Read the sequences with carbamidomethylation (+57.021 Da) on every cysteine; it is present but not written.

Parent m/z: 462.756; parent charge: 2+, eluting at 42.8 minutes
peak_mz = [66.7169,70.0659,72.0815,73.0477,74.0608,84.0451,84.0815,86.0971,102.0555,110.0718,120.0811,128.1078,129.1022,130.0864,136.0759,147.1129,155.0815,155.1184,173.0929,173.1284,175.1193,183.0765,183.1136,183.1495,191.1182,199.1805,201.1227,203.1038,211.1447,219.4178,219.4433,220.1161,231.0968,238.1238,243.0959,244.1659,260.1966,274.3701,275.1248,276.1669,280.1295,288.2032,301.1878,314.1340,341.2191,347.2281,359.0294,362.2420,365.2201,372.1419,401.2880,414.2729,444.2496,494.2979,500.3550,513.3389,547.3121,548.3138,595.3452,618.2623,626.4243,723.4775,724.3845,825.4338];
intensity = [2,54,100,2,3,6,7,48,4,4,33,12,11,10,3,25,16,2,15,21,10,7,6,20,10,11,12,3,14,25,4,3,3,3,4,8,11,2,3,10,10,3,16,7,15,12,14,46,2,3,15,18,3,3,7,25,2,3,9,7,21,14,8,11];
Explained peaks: 147.1129: y1; 260.1966: y2; 347.2281: y3; 494.2979: y4; 595.3452: y5; 724.3845: y6; 825.4338: y7; 201.1227: b2; 129.1022: y1-H2O; 130.0864: y1-NH3; 183.1136: b2-H2O; 173.1284: a2; 72.0815: imm(V); 74.0608: imm(T); 84.0451: imm(E-H2O); 84.0815: imm(K-NH3); 86.0971: imm(L/I); 102.0555: imm(E); 120.0811: imm(F)
Putative IDs:
1. VTETFSLK | very high
Chemical formula: C42H69N9O14 | Share of listed intensity explained: 41%
Further peaks fit a co-eluting peptide: EAPLVLGPK (2+), giving 244.1659: y2; 301.1878: y3; 414.2729: y4; 513.3389: y5; 626.4243: y6; 723.4775: y7

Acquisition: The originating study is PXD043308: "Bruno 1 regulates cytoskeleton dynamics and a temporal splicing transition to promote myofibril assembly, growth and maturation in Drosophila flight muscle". Sample species: Drosophila melanogaster. The study examines how the CELF family RNA-binding protein Bruno 1 (Bru1) controls myofibril assembly, growth and maturation and a developmental splicing transition in Drosophila indirect flight muscle. Whole-proteome label-free mass spectrometry compared control (w1118) and bru1 mutant (bru1M2) flight muscle at 72 h after puparium formation and in 1-day adults, with 4 biological replicates per genotype, alongside mRNA-Seq. Sample conditions: material: flight muscle. The proteins had been digested by trypsin. Recorded with HCD fragmentation (instrument: Q Exactive HF).